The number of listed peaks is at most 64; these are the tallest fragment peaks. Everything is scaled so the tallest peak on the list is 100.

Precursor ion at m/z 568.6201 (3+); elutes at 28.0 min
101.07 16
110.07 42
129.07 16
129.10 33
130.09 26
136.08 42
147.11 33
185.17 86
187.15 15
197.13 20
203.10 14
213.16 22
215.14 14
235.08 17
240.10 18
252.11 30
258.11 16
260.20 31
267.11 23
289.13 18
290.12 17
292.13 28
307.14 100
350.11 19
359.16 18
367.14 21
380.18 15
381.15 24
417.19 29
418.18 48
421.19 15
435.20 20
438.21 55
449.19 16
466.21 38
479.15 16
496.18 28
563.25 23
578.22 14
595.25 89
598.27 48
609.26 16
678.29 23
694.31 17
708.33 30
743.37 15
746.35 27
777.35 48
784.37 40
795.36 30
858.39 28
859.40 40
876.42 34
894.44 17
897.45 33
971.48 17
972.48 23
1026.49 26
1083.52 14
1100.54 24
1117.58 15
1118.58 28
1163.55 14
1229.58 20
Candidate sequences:
* LVVDNHEISVYQC(cam)K (firm)
Calculated mass: 1702.8349 Da | Precursor mass error: +2.1 ppm | Cleavages seen: 9 of 13 | Source protein: Glyceraldehyde-3-phosphate dehydrogenase, testis-specific (GAPDHS, A0A5F9C381) | Species: Oryctolagus cuniculus | Order taken from the database: L1-V2, V3-N5, S9-V10
Peak annotations: y2 = 307.14, a2 = 185.17, y4 = 598.27, y3-NH3 = 418.18, immonium H = 110.07, immonium Y = 136.08, y6 = 784.37, int(VDNH) = 466.21, y1 = 147.11, y7 = 897.45, y1-H2O = 129.10, y3-H2O = 417.19, int(DNHE) = 496.18, y12^2 = 746.35, y8 = 1026.49, y1-NH3 = 130.09, int(NHE) = 381.15, b2 = 213.16, int(DNH) = 367.14, y3 = 435.20, y2-H2O = 289.13, y2-NH3 = 290.12, immonium Q = 101.07, y9 = 1163.55

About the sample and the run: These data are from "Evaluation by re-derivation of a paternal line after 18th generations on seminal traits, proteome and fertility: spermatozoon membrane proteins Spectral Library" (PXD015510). Sample species: Oryctolagus cuniculus cuniculus. The enzyme used for digestion was trypsin. Measurements were performed with TripleTOF 5600 as the instrument.